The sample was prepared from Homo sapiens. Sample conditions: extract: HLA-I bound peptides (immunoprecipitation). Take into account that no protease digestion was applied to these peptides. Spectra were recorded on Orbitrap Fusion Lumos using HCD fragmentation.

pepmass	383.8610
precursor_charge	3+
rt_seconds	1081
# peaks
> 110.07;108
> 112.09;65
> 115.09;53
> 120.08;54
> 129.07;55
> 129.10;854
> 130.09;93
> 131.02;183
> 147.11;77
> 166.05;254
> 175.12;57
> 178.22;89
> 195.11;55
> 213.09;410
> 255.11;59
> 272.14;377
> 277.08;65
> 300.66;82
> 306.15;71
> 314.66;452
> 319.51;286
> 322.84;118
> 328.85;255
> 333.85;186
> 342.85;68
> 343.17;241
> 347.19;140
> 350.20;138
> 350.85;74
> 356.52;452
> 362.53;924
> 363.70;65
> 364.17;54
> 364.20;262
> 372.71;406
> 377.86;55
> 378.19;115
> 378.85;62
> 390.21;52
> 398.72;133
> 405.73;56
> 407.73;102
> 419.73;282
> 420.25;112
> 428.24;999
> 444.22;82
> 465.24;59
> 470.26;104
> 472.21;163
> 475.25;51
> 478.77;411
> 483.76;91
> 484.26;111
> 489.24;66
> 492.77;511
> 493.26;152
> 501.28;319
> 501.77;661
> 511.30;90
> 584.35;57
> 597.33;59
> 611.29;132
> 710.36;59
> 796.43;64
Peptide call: RDAERVKEM[Oxidation] 0.99
Monoisotopic mass: 1148.5608 Da | Share of listed intensity explained: 43% | Bonds covered: 7 of 8 | Taxon: Homo sapiens | Precursor neutral mass: 1148.561 Da | Order not shown by the fragments: R1-D2
Annotated peaks:
  428.24 b(7)++
  362.53 precursor-CH4SO+++
  492.77 b(8)++
  314.66 b(5)++
  272.14 b(2)+
  419.73 b(7)-NH3++
  364.20 b(6)++
  166.05 y(1)+
  343.17 b(3)+
  472.21 b(4)+
  611.29 b(5)-NH3+
  378.19 precursor-NH3+++
  484.26 b(8)-NH3++
  483.76 b(8)-H2O++
  444.22 a(4)+
  306.15 b(5)-NH3++
  277.08 y(2)-H2O+
  112.09 immonium R-NH3
  710.36 b(6)-NH3+
  255.11 b(2)-NH3+
  377.86 precursor-H2O+++